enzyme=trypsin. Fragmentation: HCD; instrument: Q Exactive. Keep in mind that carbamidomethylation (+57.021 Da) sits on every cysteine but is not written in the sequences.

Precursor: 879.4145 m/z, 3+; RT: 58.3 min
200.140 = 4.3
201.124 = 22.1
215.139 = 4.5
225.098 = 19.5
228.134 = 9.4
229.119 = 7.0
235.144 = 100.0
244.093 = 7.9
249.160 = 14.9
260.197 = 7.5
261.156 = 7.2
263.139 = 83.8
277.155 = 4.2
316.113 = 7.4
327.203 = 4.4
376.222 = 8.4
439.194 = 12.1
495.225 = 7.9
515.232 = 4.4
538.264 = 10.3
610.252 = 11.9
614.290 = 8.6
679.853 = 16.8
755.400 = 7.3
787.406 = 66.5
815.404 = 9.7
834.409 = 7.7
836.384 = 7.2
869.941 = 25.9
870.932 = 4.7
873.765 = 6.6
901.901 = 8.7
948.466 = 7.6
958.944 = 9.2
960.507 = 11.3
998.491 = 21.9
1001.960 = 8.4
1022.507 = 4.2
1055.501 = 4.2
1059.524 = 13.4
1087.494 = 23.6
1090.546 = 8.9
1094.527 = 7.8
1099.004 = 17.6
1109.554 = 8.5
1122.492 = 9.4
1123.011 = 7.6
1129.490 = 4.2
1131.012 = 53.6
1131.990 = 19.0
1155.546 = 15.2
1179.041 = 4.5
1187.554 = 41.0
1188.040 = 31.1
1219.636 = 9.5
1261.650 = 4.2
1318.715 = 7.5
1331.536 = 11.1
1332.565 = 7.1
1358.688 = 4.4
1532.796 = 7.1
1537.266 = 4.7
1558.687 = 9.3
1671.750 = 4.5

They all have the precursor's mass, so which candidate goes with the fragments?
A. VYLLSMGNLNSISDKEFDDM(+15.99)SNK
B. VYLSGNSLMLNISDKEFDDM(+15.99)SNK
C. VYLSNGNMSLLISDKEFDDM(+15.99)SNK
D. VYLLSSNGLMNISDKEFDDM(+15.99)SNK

B
Number of matched b and y ions: 9 for A, 15 for B, 11 for C and 11 for D.

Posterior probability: 0.99
Marked peaks: 200.140 int LN-28, 201.124 int LS, 228.134 int LN, 235.144 a2, 249.160 int YL-28, 261.156 y2, 263.139 b2, 277.155 int YL, 376.222 b3, 495.225 y4, 610.252 y5, 836.384 y14^2+, 901.901 y15^2+, 1001.960 y17^2+, 1055.501 y19-64^2+, 1087.494 y19^2+, 1099.004 y20-64^2+, 1122.492 y20-17^2+, 1129.490 y9, 1131.012 y20^2+, 1155.546 y21-64^2+, 1179.041 y21-17^2+, 1187.554 y21^2+, 1331.536 y11, 1558.687 y13, 1671.750 y14